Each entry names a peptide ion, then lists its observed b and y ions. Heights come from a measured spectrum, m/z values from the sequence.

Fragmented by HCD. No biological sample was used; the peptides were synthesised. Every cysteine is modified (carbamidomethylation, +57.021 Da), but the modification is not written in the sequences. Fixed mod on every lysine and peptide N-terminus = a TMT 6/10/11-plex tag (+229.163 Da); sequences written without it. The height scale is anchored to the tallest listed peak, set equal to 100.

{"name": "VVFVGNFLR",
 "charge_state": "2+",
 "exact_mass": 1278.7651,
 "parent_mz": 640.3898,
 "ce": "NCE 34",
 "mzs": [329.239, 175.119, 951.541, 428.307, 575.375, 845.508, 852.473, 674.444, 992.577, 606.336, 731.465, 705.404, 1105.661, 288.203, 435.271, 549.314],
 "intensities": [100, 84, 62, 53, 40, 38, 36, 29, 26, 19, 17, 16, 14, 7, 5, 3],
 "annotation": ["b1", "y1", "y8", "b2", "b3", "b6", "y7", "b4", "b7", "y5", "b5", "y6", "b8", "y2", "y3", "y4"]}

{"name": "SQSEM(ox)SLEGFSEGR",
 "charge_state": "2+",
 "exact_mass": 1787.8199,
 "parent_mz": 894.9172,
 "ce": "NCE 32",
 "mzs": [895.403, 652.305, 232.140, 317.202, 661.335, 445.261, 175.119, 448.215, 532.293, 894.432, 981.464, 781.348, 1008.487, 1137.530, 1194.551, 361.183, 808.371],
 "intensities": [100, 12, 11, 6, 6, 5, 4, 3, 3, 3, 3, 2, 2, 2, 2, 1, 1],
 "annotation": ["b6", "y6", "y2", "b1", "b4", "b2", "y1", "y4", "b3", "y8", "y9", "y7", "b7", "b8", "b9", "y3", "b5"]}

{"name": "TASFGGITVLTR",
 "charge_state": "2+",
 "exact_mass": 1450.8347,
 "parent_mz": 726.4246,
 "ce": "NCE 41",
 "mzs": [175.119, 750.398, 331.218, 489.287, 964.530, 402.255, 863.482, 276.167, 389.251, 693.377, 636.355, 488.319, 816.494, 963.562, 1050.594, 589.367],
 "intensities": [100, 57, 44, 27, 27, 22, 20, 17, 14, 14, 11, 10, 9, 6, 5, 3],
 "annotation": ["y1", "b6", "b1", "b3", "b8", "b2", "b7", "y2", "y3", "b5", "b4", "y4", "y8", "y9", "y10", "y5"]}

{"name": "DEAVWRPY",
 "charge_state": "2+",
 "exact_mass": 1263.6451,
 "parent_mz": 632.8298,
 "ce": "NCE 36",
 "mzs": [644.345, 545.277, 279.134, 493.766, 920.462, 474.240, 791.420, 830.425, 345.197, 621.314, 720.383, 435.235, 542.293, 182.081],
 "intensities": [100, 67, 62, 58, 42, 28, 26, 26, 22, 10, 8, 4, 4, 3],
 "annotation": ["b4", "b3", "y2", "b6++", "y7", "b2", "y6", "b5", "b1", "y4", "y5", "y3", "b7++", "y1"]}

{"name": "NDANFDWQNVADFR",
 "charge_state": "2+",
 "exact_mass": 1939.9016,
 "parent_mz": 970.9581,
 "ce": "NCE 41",
 "mzs": [322.187, 459.240, 175.119, 906.415, 644.320, 344.213, 1035.501, 530.277, 791.389, 437.214, 1092.495, 508.251, 607.320, 721.363, 849.421, 1220.553, 1482.676],
 "intensities": [100, 40, 27, 26, 17, 13, 11, 10, 5, 3, 3, 2, 2, 2, 1, 1, 1],
 "annotation": ["y2", "b2", "y1", "b6", "b4", "b1", "y8", "b3", "b5", "y3", "b7", "y4", "y5", "y6", "y7", "b8", "y12"]}

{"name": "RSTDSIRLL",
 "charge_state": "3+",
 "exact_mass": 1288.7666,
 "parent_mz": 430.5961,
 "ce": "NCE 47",
 "mzs": [345.193, 388.709, 193.639, 401.287, 601.403, 689.378, 514.371, 132.102, 245.186, 287.679, 716.430, 776.410, 237.155, 445.251, 386.271, 574.351, 817.478, 889.494, 904.510],
 "intensities": [100, 30, 23, 19, 17, 14, 8, 7, 5, 5, 5, 5, 4, 3, 2, 2, 2, 2, 2],
 "annotation": ["b4++", "b5++", "b1++", "y3", "y5", "b4", "y4", "y1", "y2", "b3++", "y6", "b5", "b2++", "b6++", "b1", "b3", "y7", "b6", "y8"]}

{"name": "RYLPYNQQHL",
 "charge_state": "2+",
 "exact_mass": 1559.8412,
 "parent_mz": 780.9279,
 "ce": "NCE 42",
 "mzs": [269.161, 582.822, 1036.578, 518.792, 386.271, 1164.636, 662.419, 549.335, 646.851, 1292.695, 461.771, 922.535, 759.471, 899.437],
 "intensities": [100, 56, 53, 43, 41, 33, 32, 22, 19, 18, 16, 15, 6, 5],
 "annotation": ["y2", "b7++", "b6", "b6++", "b1", "b7", "b3", "b2", "b8++", "b8", "b5++", "b5", "b4", "y7"]}

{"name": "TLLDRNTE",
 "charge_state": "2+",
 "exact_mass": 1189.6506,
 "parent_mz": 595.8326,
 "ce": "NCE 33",
 "mzs": [672.413, 519.252, 414.761, 522.306, 557.386, 444.302, 471.782, 860.447, 331.218, 249.108, 747.363, 634.279, 148.060],
 "intensities": [100, 89, 69, 38, 37, 33, 31, 31, 27, 23, 22, 13, 10],
 "annotation": ["b4", "y4", "b5++", "b7++", "b3", "b2", "b6++", "y7", "b1", "y2", "y6", "y5", "y1"]}

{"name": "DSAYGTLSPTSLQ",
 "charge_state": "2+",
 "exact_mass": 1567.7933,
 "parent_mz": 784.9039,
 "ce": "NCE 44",
 "mzs": [147.076, 824.399, 503.266, 723.351, 345.197, 666.330, 432.229, 937.483, 260.160, 1024.515, 545.293, 347.193],
 "intensities": [100, 84, 83, 72, 59, 59, 54, 25, 19, 14, 5, 2],
 "annotation": ["y1", "b6", "b3", "b5", "b1", "b4", "b2", "b7", "y2", "b8", "y5", "y3"]}

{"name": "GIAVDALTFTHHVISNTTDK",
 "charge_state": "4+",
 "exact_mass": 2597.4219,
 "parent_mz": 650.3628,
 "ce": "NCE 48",
 "mzs": [685.408, 471.313, 376.276, 756.445, 491.303, 400.276, 592.350, 570.381, 287.192, 869.529, 693.398, 894.473, 970.577, 1218.693, 678.380, 746.909, 1007.557, 1117.646, 807.441, 1106.625],
 "intensities": [100, 65, 56, 39, 38, 31, 23, 20, 14, 11, 8, 6, 6, 5, 3, 3, 3, 3, 2, 2],
 "annotation": ["b5", "b3", "y1", "b6", "y2", "b2", "y3", "b4", "b1", "b7", "y4", "y6", "b8", "b10", "b11++", "b12++", "y7", "b9", "y5", "y8"]}

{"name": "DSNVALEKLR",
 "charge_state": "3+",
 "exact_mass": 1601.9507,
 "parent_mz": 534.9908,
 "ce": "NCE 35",
 "mzs": [546.272, 175.119, 629.888, 714.927, 658.385, 716.378, 645.341, 323.234, 345.197, 829.462, 444.297, 479.816, 774.503, 958.504, 887.588, 432.229, 586.372, 288.203, 387.755],
 "intensities": [100, 92, 90, 90, 86, 73, 67, 63, 37, 16, 15, 15, 14, 13, 12, 9, 9, 8, 8],
 "annotation": ["b3", "y1", "y9++", "b9++", "b8++", "b5", "b4", "y3++", "b1", "b6", "y5++", "y6++", "y4", "b7", "y5", "b2", "y8++", "y2", "y4++"]}